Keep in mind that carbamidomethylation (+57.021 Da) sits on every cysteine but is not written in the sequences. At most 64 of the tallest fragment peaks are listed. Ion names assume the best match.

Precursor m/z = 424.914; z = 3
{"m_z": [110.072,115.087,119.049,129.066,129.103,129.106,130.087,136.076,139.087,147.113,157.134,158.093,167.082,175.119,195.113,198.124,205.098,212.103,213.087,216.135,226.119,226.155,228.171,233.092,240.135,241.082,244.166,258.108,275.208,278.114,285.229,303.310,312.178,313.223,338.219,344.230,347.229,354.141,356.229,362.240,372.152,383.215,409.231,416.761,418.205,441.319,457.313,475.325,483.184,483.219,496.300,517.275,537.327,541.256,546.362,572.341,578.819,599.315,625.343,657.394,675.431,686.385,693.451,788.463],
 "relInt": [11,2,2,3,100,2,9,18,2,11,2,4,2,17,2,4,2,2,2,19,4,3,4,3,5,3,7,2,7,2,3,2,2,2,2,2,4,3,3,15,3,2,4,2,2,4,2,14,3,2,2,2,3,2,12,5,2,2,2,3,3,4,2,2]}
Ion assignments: 147.113 [y1]; 275.208 [y2]; 362.240 [y3]; 475.325 [y4]; 546.362 [y5]; 788.463 [y7]; 228.171 [b2]; 356.229 [b3]; 599.315 [b5]; 129.103 [y1-H2O]; 130.087 [y1-NH3]; 344.230 [y3-H2O]; 457.313 [y4-H2O]; 657.394 [y6-NH3]; 578.819 [y10-NH3^2]; 338.219 [b3-H2O]; 354.141 [QEN-H2O internal]; 372.152 [QEN internal]
Matches:
- VKQENQALSKK: almost certain, 99%
Molecular formula: C54H97N17O18
Calculated mass: 1271.7197 Da
Matched intensity: 52%
Bonds covered: 9 of 10
From protein: Testis-specific gene 10 protein (Tsga10, Q6NY15)
Protein's organism: Mus musculus
Neutral mass: 1271.720 Da

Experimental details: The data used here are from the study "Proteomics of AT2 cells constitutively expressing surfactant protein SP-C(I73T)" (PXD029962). Sample: Mus musculus. For digestion, trypsin was used. MS/MS on Q Exactive HF, fragmentation by HCD.